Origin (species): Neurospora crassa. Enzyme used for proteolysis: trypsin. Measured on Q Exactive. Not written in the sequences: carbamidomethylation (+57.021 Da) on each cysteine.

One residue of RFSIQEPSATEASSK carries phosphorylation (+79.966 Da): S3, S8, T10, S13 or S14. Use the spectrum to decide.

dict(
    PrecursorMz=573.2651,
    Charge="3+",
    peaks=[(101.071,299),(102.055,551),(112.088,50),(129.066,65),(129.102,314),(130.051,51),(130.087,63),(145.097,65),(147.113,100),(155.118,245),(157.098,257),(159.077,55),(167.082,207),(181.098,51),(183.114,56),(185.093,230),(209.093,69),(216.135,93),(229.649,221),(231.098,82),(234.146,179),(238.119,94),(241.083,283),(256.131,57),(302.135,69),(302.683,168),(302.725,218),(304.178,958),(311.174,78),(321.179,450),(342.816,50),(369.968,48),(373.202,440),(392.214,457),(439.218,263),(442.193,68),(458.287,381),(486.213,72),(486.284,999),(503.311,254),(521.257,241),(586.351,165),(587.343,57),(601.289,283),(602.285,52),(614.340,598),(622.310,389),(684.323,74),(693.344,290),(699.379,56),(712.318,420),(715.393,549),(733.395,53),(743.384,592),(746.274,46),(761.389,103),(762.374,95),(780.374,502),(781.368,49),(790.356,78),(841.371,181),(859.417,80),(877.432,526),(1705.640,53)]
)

It is S3, and not S8, that fits b5 at 712.318, y8 at 780.374 and y9 at 877.432. Judged by b5 at 712.318, y8 at 780.374 and y9 at 877.432, the fit is to S3 and not to T10. When tested against y4 at 392.214, y8 at 780.374 and y9 at 877.432, the placement at S3 holds and the placement at S13 does not. site: S3 | peptide: RFS[+79.9663]IQEPSATEASSK.

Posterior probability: 99%
Matched peaks: immonium Q at 101.071 | immonium E at 102.055 | immonium R-NH3 at 112.088 | y1-H2O at 129.102 | y1-NH3 at 130.087 | y1 at 147.113 | internal-PS-CO at 157.098 | internal-SA at 159.077 | internal-PS-H2O at 167.082 | internal-PS at 185.093 | y2-H2O at 216.135 | internal-TE at 231.098 | y2 at 234.146 | internal-PSA-H2O at 238.119 | internal-PSA at 256.131 | internal-ATE at 302.135 | b2 at 304.178 | y3 at 321.179 | b3-H3PO4 at 373.202 | y4 at 392.214 | y9++ at 439.218 | internal-QEPS at 442.193 | b4-H3PO4 at 486.284 | y5 at 521.257 | b5-H3PO4 at 614.340 | y6 at 622.310 | a5 at 684.323 | y7 at 693.344 | b5 at 712.318 | b6-H3PO4 at 743.384 | y8-H2O at 762.374 | y8 at 780.374 | b6 at 841.371 | y9-H2O at 859.417 | y9 at 877.432